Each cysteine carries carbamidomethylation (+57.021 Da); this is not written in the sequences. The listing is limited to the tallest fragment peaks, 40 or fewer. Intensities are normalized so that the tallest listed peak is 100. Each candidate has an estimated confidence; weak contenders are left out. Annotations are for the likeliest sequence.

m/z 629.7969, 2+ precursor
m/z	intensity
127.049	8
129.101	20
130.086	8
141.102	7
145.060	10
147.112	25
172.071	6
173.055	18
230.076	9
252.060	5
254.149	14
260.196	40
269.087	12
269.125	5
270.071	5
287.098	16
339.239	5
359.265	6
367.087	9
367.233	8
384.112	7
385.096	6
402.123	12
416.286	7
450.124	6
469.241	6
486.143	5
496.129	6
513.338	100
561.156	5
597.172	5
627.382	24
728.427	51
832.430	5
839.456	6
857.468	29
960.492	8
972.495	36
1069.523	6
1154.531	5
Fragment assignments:
y1 147.112
y2 260.196
y3 359.265
y4 416.286
y5 513.338
y6 627.382
y7 728.427
y8 857.468
y9 972.495
b2 173.055
b3 287.098
b4 402.123
y1-H2O 129.101
y1-NH3 130.086
y8-H2O 839.456
b3-H2O 269.087
b3-NH3 270.071
b4-H2O 384.112
b4-NH3 385.096
a2 145.060
internal GN 172.071
internal ND 230.076
internal PGV 254.149
internal NPG 269.125
internal PGVL 367.233
Best match: DGNDETNPGVLK
Reliability: 0.99
Could also be: -
Formula: C51H83N15O22; Error: -3.5 ppm; Intensity explained: 84%; Backbone bonds with an ion: 10 of 11; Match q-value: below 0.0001; Protein match: Phospholipid/glycerol acyltransferase (Fjoh_1279, A5FKF1); Position in protein: 187-198; Measured neutral mass: 1257.579 Da; Residues the ladder does not order: D1-G2

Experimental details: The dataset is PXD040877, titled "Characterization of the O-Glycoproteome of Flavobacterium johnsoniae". Organism of origin: Flavobacterium johnsoniae UW101. Experimental condition: strain: UW101; extract: SDS-PAGE gel bands, trypsin digest. Proteins were digested with trypsin. The mass spectrometer used for acquisition was Orbitrap Fusion Lumos.